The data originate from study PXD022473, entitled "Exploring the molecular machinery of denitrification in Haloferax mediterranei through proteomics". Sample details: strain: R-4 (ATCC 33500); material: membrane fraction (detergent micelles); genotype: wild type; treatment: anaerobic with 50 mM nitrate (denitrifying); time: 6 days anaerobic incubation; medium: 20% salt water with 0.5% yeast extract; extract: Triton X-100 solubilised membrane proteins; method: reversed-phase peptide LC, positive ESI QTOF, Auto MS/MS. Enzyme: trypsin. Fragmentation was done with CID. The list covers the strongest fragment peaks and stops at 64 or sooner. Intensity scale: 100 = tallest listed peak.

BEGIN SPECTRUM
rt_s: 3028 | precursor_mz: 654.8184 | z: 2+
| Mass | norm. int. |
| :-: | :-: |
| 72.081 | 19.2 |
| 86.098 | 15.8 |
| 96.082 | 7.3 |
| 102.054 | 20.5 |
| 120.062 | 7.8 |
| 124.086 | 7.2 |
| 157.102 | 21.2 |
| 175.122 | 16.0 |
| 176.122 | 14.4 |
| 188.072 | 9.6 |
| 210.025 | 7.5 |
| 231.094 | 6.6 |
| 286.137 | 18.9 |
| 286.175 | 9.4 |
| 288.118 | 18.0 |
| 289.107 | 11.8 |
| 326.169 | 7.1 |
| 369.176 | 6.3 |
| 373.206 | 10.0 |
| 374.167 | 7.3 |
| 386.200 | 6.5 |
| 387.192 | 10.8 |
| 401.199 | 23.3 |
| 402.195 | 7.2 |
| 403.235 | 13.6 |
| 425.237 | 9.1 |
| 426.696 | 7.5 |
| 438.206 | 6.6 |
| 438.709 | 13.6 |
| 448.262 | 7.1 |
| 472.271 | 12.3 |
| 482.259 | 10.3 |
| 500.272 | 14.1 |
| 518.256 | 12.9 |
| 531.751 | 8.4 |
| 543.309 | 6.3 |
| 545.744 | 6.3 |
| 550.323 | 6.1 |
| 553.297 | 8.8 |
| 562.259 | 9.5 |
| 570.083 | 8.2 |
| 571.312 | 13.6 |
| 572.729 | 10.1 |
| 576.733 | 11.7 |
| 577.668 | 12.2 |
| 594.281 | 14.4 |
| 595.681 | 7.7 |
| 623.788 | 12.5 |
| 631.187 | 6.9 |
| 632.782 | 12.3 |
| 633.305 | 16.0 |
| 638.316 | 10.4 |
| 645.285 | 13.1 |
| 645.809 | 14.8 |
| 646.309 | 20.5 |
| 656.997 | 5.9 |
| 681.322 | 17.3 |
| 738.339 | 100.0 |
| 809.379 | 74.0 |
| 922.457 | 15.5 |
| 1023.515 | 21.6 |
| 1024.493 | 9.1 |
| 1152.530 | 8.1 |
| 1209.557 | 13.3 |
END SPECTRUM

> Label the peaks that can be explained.
imm. V: 72.081
imm. L/I: 86.098
imm. E: 102.054
y1: 175.122
b3: 286.137
int. TLA: 286.175
int. GET: 288.118
b4-18: 369.176
y3-17: 386.200
b4: 387.192
y3: 403.235
b5-18: 482.259
b5: 500.272
y4: 518.256
b6-18: 553.297
b6: 571.312
precursor-18^2: 645.809
precursor-17^2: 646.309
y5: 681.322
y6: 738.339
y7: 809.379
y8: 922.457
y9: 1023.515
y11: 1209.557

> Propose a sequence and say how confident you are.
VGETLAGYDIDR
Confidence: fairly confident, 90%
Other candidates: -

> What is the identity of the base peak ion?
The identity of the m/z 738.339 peak is y6: the last 6 residues (GYDIDR), charge 1+.

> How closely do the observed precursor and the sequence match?
Expected m/z 654.8251; deviation -10.3 ppm.